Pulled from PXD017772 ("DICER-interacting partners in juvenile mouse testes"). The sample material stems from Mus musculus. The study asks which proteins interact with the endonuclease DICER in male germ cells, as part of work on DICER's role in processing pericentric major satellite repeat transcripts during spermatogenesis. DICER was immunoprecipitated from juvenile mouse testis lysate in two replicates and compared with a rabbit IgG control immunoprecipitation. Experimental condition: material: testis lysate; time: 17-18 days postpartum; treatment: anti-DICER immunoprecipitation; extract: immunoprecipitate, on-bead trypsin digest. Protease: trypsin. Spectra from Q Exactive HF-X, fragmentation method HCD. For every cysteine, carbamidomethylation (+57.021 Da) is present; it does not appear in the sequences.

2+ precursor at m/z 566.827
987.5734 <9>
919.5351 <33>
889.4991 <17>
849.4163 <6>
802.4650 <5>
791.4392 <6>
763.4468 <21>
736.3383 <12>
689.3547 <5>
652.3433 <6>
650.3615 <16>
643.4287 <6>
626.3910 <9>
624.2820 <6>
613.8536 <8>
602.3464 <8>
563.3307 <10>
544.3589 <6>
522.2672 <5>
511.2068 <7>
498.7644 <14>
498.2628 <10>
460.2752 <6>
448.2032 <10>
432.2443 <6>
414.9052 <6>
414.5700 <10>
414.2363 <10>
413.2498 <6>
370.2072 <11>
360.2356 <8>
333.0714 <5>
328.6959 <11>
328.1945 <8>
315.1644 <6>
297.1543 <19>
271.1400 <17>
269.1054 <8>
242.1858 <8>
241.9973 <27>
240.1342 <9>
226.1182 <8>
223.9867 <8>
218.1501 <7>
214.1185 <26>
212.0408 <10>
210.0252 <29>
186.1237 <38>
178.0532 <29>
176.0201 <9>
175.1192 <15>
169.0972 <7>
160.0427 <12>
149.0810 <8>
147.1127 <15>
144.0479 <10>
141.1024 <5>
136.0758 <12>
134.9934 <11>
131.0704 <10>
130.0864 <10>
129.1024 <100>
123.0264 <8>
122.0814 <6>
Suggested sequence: NVGVISPYRK
Posterior probability: 0.99
Mods: none | Molecular formula: C51H85N15O14 | Calculated mass: 1131.6400 Da | Explained intensity: 39% | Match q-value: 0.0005 | Organism: Mus musculus | Residues whose order the peaks leave open: N1-V2, P7-R9
Identified fragments:
y1-H2O+	129.1024
y1-NH3+	130.0864
immonium Y	136.0758
y1+	147.1127
a2+	186.1237
b2+	214.1185
b3+	271.1400
b4+	370.2072
y8++	460.2752
y4+	563.3307
y5+	650.3615
y6+	763.4468
y8+	919.5351